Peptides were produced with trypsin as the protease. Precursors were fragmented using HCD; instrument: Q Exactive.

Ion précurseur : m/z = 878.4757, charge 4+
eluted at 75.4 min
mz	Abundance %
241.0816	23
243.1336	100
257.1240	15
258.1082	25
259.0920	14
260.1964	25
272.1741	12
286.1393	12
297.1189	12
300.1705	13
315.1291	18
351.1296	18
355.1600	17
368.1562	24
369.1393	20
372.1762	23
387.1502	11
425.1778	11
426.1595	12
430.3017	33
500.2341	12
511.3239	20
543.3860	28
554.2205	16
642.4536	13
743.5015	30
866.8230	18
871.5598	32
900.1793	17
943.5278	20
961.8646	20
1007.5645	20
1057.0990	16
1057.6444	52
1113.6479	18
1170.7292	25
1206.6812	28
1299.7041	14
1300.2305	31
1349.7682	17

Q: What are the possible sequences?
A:
  IEEQQGEVSVWLVKDEDLDKLWQTVLGLIK, very high

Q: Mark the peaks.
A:
* 260.1964 = y2
* 430.3017 = y4
* 543.3860 = y5
* 642.4536 = y6
* 743.5015 = y7
* 871.5598 = y8
* 1057.6444 = y9
* 1170.7292 = y10
* 1007.5645 = y17^2
* 1057.0990 = y18^2
* 1113.6479 = y19^2
* 1206.6812 = y20^2
* 866.8230 = y22^3
* 961.8646 = y25^3
* 243.1336 = b2
* 372.1762 = b3
* 500.2341 = b4
* 241.0816 = internal EE-18
* 257.1240 = internal QQ
* 258.1082 = internal EQ
* 259.0920 = internal EE
* 272.1741 = internal WL-28
* 286.1393 = internal GEV
* 297.1189 = internal QGE-18
* 300.1705 = internal WL
* 315.1291 = internal QGE
* 369.1393 = internal EEQ-18
* 387.1502 = internal EEQ

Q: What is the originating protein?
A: Outer membrane protein assembly factor BamC (bamC, B6EJT1), residues 91 to 120.